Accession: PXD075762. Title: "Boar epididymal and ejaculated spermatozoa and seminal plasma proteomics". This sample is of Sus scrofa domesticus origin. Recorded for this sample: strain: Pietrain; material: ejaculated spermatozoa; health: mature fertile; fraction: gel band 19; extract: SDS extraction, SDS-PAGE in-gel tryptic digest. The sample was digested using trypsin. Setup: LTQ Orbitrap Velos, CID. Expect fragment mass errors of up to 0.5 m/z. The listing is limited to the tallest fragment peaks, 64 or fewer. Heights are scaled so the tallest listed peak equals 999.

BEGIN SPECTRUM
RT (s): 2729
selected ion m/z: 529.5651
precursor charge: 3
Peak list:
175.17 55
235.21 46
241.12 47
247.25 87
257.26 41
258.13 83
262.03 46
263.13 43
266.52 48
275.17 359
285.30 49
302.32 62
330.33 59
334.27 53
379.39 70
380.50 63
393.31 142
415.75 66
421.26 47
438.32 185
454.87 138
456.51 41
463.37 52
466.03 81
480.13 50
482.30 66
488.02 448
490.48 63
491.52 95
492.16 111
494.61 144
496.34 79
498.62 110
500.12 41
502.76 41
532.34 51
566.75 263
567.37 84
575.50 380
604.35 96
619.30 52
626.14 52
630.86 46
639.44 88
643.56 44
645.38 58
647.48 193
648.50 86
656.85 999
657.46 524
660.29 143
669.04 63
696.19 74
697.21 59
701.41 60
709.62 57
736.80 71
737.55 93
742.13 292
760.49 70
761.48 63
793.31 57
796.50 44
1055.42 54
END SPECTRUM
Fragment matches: 175.17 y1 +R, 532.34 y3 +YH[Carbamidomethyl], 647.48 y4 +D, 760.49 y5 +L, 575.50 y8^2 +QNF, 656.85 y9^2 +Y, 275.17 b2 +NC[Carbamidomethyl], 438.32 b3 +Y, 1055.42 b8, 257.26 b2-H2O, 258.13 b2-NH3, 421.26 b3-NH3, 247.25 a2, 648.50 y4+i
Suggested sequence: NC[Carbamidomethyl]YQNFLDYH[Carbamidomethyl]R, leaning
Observed mass: 1585.673 Da